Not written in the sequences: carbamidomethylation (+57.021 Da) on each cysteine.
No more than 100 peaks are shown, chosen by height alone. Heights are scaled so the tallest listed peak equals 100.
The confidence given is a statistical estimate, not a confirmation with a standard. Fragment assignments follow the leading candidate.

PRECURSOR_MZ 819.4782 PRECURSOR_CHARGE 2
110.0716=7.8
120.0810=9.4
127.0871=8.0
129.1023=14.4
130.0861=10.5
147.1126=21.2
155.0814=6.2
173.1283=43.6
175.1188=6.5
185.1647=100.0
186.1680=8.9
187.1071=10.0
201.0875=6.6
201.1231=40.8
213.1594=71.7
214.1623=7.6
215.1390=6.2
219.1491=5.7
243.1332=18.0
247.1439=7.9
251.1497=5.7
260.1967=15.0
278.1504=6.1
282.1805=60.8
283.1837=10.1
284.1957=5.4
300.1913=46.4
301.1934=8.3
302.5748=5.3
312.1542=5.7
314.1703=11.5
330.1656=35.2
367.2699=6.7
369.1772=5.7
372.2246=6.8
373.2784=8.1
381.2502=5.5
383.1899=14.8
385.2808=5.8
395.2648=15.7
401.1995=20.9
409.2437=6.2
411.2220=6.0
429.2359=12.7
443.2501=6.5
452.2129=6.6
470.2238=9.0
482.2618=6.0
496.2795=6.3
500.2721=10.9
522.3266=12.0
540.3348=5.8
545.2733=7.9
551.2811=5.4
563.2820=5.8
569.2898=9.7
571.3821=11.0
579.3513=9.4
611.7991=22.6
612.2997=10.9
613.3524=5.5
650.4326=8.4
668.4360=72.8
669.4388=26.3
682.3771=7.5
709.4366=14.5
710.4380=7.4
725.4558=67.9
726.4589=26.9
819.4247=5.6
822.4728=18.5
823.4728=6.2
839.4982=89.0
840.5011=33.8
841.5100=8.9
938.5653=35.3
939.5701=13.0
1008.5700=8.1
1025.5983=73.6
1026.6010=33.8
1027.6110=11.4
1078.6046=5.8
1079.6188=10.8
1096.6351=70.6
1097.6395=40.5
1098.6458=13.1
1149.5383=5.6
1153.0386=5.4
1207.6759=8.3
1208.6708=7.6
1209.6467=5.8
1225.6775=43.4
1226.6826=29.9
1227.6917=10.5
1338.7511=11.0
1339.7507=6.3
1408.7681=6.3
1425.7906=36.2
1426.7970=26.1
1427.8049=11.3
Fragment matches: 147.1126 [y1 +K] | 260.1967 [y2 +L] | 373.2784 [y3 +L] | 571.3821 [y5 +PT] | 668.4360 [y6 +P] | 725.4558 [y7 +G] | 839.4982 [y8 +N] | 938.5653 [y9 +V] | 1025.5983 [y10 +S] | 1096.6351 [y11 +A] | 1225.6775 [y12 +E] | 1338.7511 [y13 +L] | 1425.7906 [y14 +S] | 213.1594 [b2 +IV] | 300.1913 [b3 +S] | 613.3524 [b6 +LEA] | 129.1023 [y1-H2O] | 130.0861 [y1-NH3] | 822.4728 [y8-NH3] | 1008.5700 [y10-NH3] | 1207.6759 [y12-H2O] | 1408.7681 [y14-NH3] | 282.1805 [b3-H2O] | 395.2648 [b4-H2O] | 682.3771 [b7-H2O] | 185.1647 [a2] | 127.0871 [internal GP-CO] | 155.0814 [internal GP] | 173.1283 [internal SL-CO] | 187.1071 [internal VS] | 201.0875 [internal EA] | 201.1231 [internal SL] | 215.1390 [internal TL] | 243.1332 [internal LE] | 312.1542 [internal SLE-H2O] | 314.1703 [internal LEA] | 330.1656 [internal SLE] | 401.1995 [internal SLEA] | 409.2437 [internal PPTL] | 429.2359 [internal VSLE] | 522.3266 [internal PPTLL] | 186.1680 [a2 iso1] | 214.1623 [b2 iso1] | 283.1837 [b3-H2O iso1] | 301.1934 [b3 iso1] | 669.4388 [y6 iso1] | 726.4589 [y7 iso1] | 823.4728 [y8-NH3 iso1] | 840.5011 [y8 iso1] | 841.5100 [y8 iso2] | 939.5701 [y9 iso1] | 1026.6010 [y10 iso1] | 1027.6110 [y10 iso2] | 1097.6395 [y11 iso1] | 1098.6458 [y11 iso2] | 1208.6708 [y12-H2O iso1] | 1226.6826 [y12 iso1] | 1227.6917 [y12 iso2] | 1339.7507 [y13 iso1] | 1426.7970 [y14 iso1] | 1427.8049 [y14 iso2]
What it could be: {"IVSLEASVNGPPTLLK": "near certain, 99%"}
PTMs: none
Chemical formula: C74H128N18O23
Monoisotopic mass: 1636.9400 Da
Intensity explained: 83%
Bond coverage: 13 of 15
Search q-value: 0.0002
Order not fixed by the main ion series: I1-V2, P12-T13

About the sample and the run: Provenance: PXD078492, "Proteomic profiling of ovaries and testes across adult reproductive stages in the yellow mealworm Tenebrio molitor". The sample derives from Tenebrio molitor. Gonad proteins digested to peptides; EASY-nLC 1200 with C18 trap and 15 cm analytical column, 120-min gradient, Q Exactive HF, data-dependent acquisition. Proteins were proteolysed with trypsin. Mass spectrometer Q Exactive HF, fragmentation HCD.